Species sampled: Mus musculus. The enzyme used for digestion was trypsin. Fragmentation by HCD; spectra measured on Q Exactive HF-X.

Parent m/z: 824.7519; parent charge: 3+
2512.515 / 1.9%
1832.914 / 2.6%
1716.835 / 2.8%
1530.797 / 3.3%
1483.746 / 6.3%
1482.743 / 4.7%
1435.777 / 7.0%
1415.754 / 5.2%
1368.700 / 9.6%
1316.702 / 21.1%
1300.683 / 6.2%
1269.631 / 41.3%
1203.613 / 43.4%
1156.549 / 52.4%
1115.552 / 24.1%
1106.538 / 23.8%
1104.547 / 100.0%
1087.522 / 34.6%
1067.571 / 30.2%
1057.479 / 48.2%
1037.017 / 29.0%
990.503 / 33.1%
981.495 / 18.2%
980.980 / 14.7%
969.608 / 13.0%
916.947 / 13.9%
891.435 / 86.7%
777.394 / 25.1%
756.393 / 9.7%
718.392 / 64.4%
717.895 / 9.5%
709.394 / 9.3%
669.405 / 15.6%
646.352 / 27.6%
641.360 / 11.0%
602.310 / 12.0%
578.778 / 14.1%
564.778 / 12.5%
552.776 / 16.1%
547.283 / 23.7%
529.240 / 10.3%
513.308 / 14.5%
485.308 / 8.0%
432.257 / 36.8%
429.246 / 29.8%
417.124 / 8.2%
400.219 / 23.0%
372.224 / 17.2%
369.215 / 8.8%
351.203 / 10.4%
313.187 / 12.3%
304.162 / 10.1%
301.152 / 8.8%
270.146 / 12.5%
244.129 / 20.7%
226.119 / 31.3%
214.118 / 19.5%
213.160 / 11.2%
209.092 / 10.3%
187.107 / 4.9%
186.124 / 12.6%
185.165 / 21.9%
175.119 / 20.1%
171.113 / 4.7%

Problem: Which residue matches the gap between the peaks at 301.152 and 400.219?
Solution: The residue mass of valine (V) is 99.068, which matches the gap of 99.067.

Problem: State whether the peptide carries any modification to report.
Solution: Nope.

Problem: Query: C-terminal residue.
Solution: Arginine, written R.

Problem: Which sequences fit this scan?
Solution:
* DKGVLQDGEDVLVNVNMVDKER [very high]

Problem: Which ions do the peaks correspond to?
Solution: 175.119: y(1), 185.165: internal-VL-CO, 186.124: internal-KG, 213.160: internal-VL, 214.118: internal-VN, 226.119: b(2)-H2O, 244.129: b(2), 301.152: b(3), 304.162: y(2), 313.187: internal-VNV, 372.224: a(4), 400.219: b(4), 417.124: internal-DGED, 432.257: y(3), 485.308: a(5), 513.308: b(5), 529.240: b(10)²⁺, 547.283: y(4), 552.776: y(9)²⁺, 578.778: b(11)²⁺, 602.310: y(10)²⁺, 641.360: b(6), 646.352: y(5), 756.393: b(7), 777.394: y(6), 891.435: y(7), 990.503: y(8), 1037.017: y(18)²⁺, 1057.479: b(10), 1087.522: y(9)-NH3, 1104.547: y(9), 1156.549: b(11), 1203.613: y(10), 1269.631: b(12), 1316.702: y(11), 1368.700: b(13), 1482.743: b(14), 1483.746: b(14) iso1, 1530.797: y(13)

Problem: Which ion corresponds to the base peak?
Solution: The peak at m/z 1104.547 belongs to y(9), i.e. the last 9 residues (NVNMVDKER), charge 1+.